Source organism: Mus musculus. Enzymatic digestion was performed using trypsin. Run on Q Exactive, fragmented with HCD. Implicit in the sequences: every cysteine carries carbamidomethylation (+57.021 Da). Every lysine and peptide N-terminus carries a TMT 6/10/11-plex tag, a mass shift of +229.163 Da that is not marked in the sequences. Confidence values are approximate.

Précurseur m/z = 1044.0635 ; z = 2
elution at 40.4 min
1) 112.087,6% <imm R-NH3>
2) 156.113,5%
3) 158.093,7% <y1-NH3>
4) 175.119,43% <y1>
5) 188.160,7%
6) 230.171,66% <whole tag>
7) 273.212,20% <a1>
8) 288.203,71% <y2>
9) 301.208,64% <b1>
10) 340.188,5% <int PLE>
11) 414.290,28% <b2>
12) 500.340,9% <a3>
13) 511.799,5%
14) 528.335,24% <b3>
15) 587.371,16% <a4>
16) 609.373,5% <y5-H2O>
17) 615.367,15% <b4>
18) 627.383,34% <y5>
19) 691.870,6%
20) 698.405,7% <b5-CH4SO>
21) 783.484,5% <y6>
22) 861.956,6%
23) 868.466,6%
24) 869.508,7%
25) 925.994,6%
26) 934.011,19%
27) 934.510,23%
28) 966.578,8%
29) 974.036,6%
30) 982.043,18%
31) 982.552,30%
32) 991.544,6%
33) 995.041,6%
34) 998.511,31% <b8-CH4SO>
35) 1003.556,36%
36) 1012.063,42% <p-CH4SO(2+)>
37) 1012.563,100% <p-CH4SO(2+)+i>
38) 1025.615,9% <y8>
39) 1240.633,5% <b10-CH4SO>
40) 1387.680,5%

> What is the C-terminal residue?
Arginine, written R.

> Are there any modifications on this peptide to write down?
Yes. Reportable: oxidation on M5.

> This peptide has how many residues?
The peptide is 16 residues long.

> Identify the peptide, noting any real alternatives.
ALNSM[Oxidation]GQDLERPLELR (confident)

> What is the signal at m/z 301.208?
It is b1 at m/z 301.208: the first residue (A), charge 1+.

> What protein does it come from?
Desmoglein-1 (DSG1, Q02413, Homo sapiens), residues 129 to 144.

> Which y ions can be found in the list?
y1, y2, y5, y6 and y8.

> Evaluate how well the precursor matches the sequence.
Since the calculated m/z is 1044.0595, the error works out to +3.9 ppm.